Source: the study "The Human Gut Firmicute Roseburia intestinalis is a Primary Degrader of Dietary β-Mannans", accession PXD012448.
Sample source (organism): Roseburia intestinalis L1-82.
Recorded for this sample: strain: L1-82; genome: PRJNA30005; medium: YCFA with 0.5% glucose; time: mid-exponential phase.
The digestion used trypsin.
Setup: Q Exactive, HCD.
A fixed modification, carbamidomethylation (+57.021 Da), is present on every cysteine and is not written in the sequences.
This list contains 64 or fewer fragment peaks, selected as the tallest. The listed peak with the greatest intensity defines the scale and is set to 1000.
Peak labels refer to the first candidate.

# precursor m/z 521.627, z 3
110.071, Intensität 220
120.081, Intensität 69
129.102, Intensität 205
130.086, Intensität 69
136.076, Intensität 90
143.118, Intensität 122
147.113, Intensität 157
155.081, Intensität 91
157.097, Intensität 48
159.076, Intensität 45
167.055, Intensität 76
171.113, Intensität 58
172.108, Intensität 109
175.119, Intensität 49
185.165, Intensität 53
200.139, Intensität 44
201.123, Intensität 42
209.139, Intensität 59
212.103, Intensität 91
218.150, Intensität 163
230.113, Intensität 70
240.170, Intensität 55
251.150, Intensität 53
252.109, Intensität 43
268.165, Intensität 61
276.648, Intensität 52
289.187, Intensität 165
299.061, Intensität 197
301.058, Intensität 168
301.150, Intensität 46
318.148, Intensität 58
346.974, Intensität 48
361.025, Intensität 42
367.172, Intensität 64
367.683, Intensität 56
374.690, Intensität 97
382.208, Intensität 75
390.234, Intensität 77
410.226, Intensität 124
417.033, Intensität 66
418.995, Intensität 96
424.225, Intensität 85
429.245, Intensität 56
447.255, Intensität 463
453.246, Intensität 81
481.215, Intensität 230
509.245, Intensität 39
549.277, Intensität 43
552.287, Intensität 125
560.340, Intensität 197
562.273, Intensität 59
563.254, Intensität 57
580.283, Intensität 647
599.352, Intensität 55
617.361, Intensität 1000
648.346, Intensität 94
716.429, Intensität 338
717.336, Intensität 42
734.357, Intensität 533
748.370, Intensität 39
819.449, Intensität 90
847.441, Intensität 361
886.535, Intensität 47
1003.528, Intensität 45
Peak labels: y1 (147.11), y2 (218.15), y3 (289.19), y4 (390.23), y5 (447.26), y6 (560.34), y7 (617.36), y8 (716.43), y10 (886.54), b3 (230.11), b4 (367.17), b5 (481.22), b6 (580.28), b8 (734.36), b8^2+ (367.68), b9 (847.44), b9^2+ (424.23), b11 (1003.53), y1-H2O (129.10), y1-NH3 (130.09), y2-H2O (200.14), y2-NH3 (201.12), y5-H2O (429.25), y7-H2O (599.35), b3-H2O (212.10), b6-H2O (562.27), b6-NH3 (563.25), b8-NH3 (717.34), a6 (552.29), a9 (819.45), internal-GI-CO (143.12), internal-PG (155.08), internal-VG (157.10), internal-GT (159.08), internal-GI (171.11), internal-HN (252.11), internal-PGI (268.17), internal-GTAA (301.15), imm(H) (110.07)
Match: AGTHNVPGIVGIGTAAK [confident]
PTMs: none
Formula: C68H115N21O21
Monoisotopic mass: 1561.8576 Da
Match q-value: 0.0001
From protein: Cysteine desulfurase IscS (iscS_1, A0AAQ2Z4Q4)
Location: 236-252
Protein's organism: Roseburia intestinalis
Observed mass: 1561.859 Da
Order taken from the database: A1-T3